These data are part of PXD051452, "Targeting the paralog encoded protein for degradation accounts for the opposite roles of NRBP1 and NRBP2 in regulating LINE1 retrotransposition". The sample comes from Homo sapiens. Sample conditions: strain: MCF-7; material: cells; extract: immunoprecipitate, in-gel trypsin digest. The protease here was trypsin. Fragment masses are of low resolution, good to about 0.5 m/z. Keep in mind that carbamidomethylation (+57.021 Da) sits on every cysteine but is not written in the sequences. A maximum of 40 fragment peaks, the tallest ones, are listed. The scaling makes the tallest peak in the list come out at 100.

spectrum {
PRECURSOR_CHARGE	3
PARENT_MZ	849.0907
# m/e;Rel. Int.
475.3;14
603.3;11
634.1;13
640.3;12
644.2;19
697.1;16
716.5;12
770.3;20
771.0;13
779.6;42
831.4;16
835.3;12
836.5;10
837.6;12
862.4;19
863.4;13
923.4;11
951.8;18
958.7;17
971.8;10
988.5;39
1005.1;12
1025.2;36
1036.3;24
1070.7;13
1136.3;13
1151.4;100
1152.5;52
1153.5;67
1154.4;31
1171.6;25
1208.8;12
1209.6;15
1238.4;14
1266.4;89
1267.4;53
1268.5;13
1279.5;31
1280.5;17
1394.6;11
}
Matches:
  SRAEAESMYQIKYE[Methyl]ELQSLAGK [45%]
  SRAEAESMYQIKYEE[Methyl]LQSLAGK [45%]
Localization is not certain.
Source protein: Keratin, type II cytoskeletal 8 (KRT8, P05787) | Taxon: Homo sapiens | Neutral mass: 2544.250 Da
Peaks accounted for (first sequence):
475.3  y5
603.3  y6
716.5  y7
988.5  y9
1279.5  y11
640.3  y11^2+
697.1  y12^2+
951.8  y16^2+
644.2  b6
862.4  b8
1025.2  b9
1153.5  b10
1266.4  b11
634.1  b11^2+
1394.6  b12
779.6  b13^2+
971.8  b16^2+
1036.3  b17^2+
1171.6  b20^2+
770.3  b13-H2O^2+
1136.3  b19^2+ or b10-NH3
1151.4  y10 or y20^2+
863.4  b8 iso1
1154.4  b10 iso1
1267.4  b11 iso1
1280.5  y11 iso1